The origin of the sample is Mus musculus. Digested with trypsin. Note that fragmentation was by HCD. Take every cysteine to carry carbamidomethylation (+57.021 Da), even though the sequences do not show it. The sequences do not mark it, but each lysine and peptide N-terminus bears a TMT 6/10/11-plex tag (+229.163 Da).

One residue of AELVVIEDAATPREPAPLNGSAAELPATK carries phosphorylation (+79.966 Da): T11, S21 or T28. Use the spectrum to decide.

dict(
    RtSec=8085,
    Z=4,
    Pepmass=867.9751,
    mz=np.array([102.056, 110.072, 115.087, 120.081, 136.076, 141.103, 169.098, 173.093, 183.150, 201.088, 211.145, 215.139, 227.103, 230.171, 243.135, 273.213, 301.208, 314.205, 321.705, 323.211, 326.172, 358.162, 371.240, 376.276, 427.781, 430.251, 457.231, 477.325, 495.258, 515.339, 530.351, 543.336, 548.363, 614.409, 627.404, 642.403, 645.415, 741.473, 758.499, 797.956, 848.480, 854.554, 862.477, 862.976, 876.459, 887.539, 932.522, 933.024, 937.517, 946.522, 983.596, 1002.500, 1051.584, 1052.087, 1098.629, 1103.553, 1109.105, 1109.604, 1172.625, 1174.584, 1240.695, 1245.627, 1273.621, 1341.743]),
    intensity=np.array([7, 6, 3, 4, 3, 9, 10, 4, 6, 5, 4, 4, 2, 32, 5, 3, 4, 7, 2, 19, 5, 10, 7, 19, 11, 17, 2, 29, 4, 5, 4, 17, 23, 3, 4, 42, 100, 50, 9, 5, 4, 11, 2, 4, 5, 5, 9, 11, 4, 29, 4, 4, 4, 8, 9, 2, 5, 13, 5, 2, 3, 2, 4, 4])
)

So it is S21: AELVVIEDAATPREPAPLNGS[+79.9663]AAELPATK. A modification at S21 accounts for y2 at 477.325, y3 at 548.363 and y4 at 645.415, whereas one at T28 does not. Placement on S21 fits b13^2 at 797.956, b16^2 at 946.522 and b18^2 at 1051.584; placement on T11 does not.

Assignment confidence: probable, 90%
Fragment ions: 102.056 (immonium E); 141.103 (internal PA-CO); 169.098 (internal PA); 173.093 (internal AT); 183.150 (internal PL-CO); 201.088 (internal AE); 211.145 (internal PL); 215.139 (internal EL-CO); 227.103 (internal EP); 230.171 (whole tag); 243.135 (internal EL); 273.213 (a1); 301.208 (b1); 314.205 (y4-H2O^2); 323.211 (y4^2); 358.162 (internal IED); 371.240 (y5-NH3^2); 376.276 (y1); 430.251 (b2); 457.231 (internal VIED); 477.325 (y2); 515.339 (a3); 530.351 (y3-H2O); 543.336 (b3); 548.363 (y3); 614.409 (a4); 627.404 (y4-H2O); 642.403 (b4); 645.415 (y4); 741.473 (b5); 758.499 (y5); 797.956 (b13^2); 854.554 (b6); 862.477 (b14^2); 887.539 (y6); 937.517 (b16-H2O^2); 946.522 (b16^2); 983.596 (b7); 1051.584 (b18^2); 1052.087 (b18^2 13C); 1098.629 (b8); 1240.695 (b10); 1341.743 (b11)